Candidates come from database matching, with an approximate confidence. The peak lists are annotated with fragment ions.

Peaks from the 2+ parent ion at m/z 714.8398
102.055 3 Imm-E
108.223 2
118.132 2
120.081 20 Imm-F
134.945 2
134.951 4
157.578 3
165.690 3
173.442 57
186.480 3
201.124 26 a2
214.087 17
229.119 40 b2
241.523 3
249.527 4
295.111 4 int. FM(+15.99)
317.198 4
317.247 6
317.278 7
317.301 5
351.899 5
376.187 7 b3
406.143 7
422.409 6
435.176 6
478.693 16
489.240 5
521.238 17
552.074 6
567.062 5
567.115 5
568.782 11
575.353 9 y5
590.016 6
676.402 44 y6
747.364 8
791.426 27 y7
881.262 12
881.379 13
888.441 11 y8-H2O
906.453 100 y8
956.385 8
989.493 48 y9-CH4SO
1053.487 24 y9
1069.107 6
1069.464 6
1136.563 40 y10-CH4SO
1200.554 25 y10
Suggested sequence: VEFM(+15.99)DDTSRSII
Posterior probability: 99%
Mods: oxidation on M4
Chemical formula: C60H97N15O23S
Monoisotopic mass: 1427.6602 Da
Error: +3.4 ppm
Explained intensity: 61%
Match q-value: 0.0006
Measured neutral mass: 1427.665 Da

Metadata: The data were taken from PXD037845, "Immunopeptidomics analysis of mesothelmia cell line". Sample from Homo sapiens. No protease was used to prepare these peptides. Spectra from Orbitrap Fusion.